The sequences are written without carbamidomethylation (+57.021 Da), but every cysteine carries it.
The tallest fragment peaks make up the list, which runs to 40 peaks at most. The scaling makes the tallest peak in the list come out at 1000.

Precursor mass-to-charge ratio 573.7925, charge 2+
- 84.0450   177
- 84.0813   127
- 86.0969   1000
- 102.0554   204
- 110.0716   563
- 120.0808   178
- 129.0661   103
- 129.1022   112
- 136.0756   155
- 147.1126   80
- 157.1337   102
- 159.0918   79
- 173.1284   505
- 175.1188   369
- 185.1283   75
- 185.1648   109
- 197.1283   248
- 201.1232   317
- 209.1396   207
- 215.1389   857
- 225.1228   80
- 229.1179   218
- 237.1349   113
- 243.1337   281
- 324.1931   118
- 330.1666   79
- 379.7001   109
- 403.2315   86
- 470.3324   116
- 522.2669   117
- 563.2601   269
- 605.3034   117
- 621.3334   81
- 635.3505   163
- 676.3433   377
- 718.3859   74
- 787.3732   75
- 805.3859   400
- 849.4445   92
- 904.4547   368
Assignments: 175.1188 (y1 +R) | 403.2315 (y3 +LD) | 563.2601 (y4 +C) | 676.3433 (y5 +L) | 805.3859 (y6 +E) | 904.4547 (y7 +V) | 243.1337 (b2 +EI) | 787.3732 (y6-H2O) | 225.1228 (b2-H2O) | 324.1931 (b3-H2O) | 102.0554 (a1) | 215.1389 (a2) | 201.1232 (VE-CO internal) | 229.1179 (VE internal) | 84.0450 (E-H2O immonium) | 86.0969 (L/I immonium)
Interpretation: EIVELCLDR [secure]
Modifications: only the fixed ones; Mass error: -4.0 ppm; Share of listed intensity explained: 58%; Backbone bonds with an ion: 6 of 8

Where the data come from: The sample was taken from Glycine max. Digestion of the proteins employed trypsin. Spectrometer: Q Exactive HF.